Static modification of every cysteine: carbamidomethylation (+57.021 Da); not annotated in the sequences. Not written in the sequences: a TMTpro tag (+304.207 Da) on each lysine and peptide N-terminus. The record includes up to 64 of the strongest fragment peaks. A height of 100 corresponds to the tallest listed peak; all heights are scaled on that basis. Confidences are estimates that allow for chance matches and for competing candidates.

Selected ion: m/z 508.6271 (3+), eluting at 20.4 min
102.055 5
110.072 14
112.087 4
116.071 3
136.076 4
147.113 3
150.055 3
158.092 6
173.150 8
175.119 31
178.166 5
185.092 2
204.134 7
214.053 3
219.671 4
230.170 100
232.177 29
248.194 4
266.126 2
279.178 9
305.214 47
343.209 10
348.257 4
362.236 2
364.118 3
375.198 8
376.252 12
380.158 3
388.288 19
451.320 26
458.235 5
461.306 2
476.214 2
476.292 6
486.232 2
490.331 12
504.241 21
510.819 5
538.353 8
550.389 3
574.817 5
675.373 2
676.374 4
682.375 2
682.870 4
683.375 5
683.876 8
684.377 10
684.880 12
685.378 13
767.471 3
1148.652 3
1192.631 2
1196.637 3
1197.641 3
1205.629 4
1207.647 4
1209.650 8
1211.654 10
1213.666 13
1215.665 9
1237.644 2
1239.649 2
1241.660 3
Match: APKDEAER
Posterior probability: 98%
Modified residues: only the fixed ones
Calculated monoisotopic mass: 1522.8601 Da
Mass error: -0.4 ppm
Intensity explained: 26%
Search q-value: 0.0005
Order not fixed by the main ion series: P2-D4, A6-E7
Annotated peaks:
102.055 5 Imm-E
110.072 14 n/a
112.087 4 Imm-R-NH3
116.071 3 n/a
136.076 4 n/a
147.113 3 n/a
150.055 3 n/a
158.092 6 y1-NH3
173.150 8 n/a
175.119 31 y1
178.166 5 n/a
185.092 2 n/a
204.134 7 n/a
214.053 3 n/a
219.671 4 n/a
230.170 100 n/a
232.177 29 n/a
248.194 4 n/a
266.126 2 n/a
279.178 9 n/a
305.214 47 whole tag
343.209 10 n/a
348.257 4 a1
362.236 2 n/a
364.118 3 n/a
375.198 8 y3
376.252 12 b1
380.158 3 n/a
388.288 19 n/a
451.320 26 n/a
458.235 5 n/a
461.306 2 n/a
476.214 2 n/a
476.292 6 n/a
486.232 2 y4-H2O
490.331 12 n/a
504.241 21 y4
510.819 5 b4++
538.353 8 n/a
550.389 3 n/a
574.817 5 y7++
675.373 2 n/a
676.374 4 n/a
682.375 2 n/a
682.870 4 n/a
683.375 5 n/a
683.876 8 n/a
684.377 10 n/a
684.880 12 n/a
685.378 13 n/a
767.471 3 n/a
1148.652 3 n/a
1192.631 2 n/a
1196.637 3 n/a
1197.641 3 n/a
1205.629 4 n/a
1207.647 4 n/a
1209.650 8 n/a
1211.654 10 n/a
1213.666 13 n/a
1215.665 9 n/a
1237.644 2 n/a
1239.649 2 n/a
1241.660 3 n/a

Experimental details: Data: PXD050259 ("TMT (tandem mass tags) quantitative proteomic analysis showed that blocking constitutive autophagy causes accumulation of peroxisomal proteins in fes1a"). The sample was prepared from Arabidopsis thaliana. Conditions of this sample: material: seedlings; medium: MS solid medium. Peptides were produced with trypsin as the protease. How were the spectra acquired? On Q Exactive HF, using HCD.